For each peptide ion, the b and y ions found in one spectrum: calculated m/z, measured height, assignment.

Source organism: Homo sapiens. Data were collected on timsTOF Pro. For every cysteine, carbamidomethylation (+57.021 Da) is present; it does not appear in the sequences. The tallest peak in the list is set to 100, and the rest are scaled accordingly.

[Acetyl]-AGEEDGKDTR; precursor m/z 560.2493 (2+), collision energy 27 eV
300.1190 100 b3
391.1936 82 y3
519.2885 92 y4
601.2100 90 b6
820.3795 45 y7
945.3796 44 b9
1006.4436 30 y9

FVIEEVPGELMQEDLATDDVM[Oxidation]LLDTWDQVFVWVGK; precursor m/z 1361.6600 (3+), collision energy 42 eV
489.2708 37 b4
489.2820 100 y4
588.3504 71 y5
717.3818 89 b6
735.4188 80 y6
1372.6818 87 b12

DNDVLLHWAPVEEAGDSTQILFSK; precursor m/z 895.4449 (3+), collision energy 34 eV
234.1448 76 y2
345.1041 60 b3
381.2133 71 y3
494.2973 87 y4
519.7769 39 y9++
581.2880 68 b10++
583.8062 90 y11++
607.3813 64 y5
630.8222 45 b11++
648.3275 76 y12++
695.3435 56 b12++
712.8488 83 y13++
735.4399 18 y6
759.8648 67 b13++
795.3834 100 b14++
807.3995 37 b7
810.9094 52 y15++
823.8941 36 b15++
836.4876 30 y7
881.4076 47 b16++
923.5197 68 y8
924.9236 35 b17++
975.4474 51 b18++
993.4789 20 b8
1038.5466 7 y9
1064.5160 36 b9
1064.5391 30 y19++
1095.5681 55 y10
1161.5687 29 b10
1166.6052 30 y11
1226.0950 48 b22++
1260.6372 17 b11
1295.6478 39 y12

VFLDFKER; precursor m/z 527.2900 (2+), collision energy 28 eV
247.1441 27 b2
360.2282 24 b3
475.2551 6 b4
579.3250 52 y4
694.3519 70 y5
807.4359 100 y6
879.4611 15 b7
954.5043 13 y7

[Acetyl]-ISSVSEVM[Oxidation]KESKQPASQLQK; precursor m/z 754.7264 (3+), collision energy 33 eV
330.1660 25 b3
429.2344 13 b4
516.2664 20 b5
516.3140 13 y4
618.2949 13 b11++
645.3090 16 b6
686.3832 29 y12++
744.3774 23 b7
746.3716 26 b13++
759.9009 100 y13++
809.4351 64 y14++
967.0066 43 y17++
1518.7944 21 y13

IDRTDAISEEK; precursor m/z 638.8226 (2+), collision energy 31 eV
276.1554 54 y2
405.1980 77 y3
486.2671 50 b4
492.2300 87 y4
601.2940 60 b5
605.3141 68 y5
672.3311 85 b6
676.3512 82 y6
785.4152 57 b7
872.4472 100 b8
892.4258 47 y8
1001.4898 90 b9
1130.5323 16 b10

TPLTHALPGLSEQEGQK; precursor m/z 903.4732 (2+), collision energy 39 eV
312.1918 51 b3
332.1928 60 y3
550.2984 37 b5
589.2940 100 y5
621.3355 57 b6
734.4196 23 b7
805.3687 32 y7
1072.5270 50 y10

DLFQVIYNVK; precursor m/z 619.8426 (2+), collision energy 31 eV
229.1183 52 b2
360.2242 25 y3
376.1867 87 b3
504.2453 36 b4
523.2875 80 y4
603.3137 49 b5
636.3715 30 y5
716.3978 36 b6
735.4399 100 y6
863.4985 79 y7
1010.5670 61 y8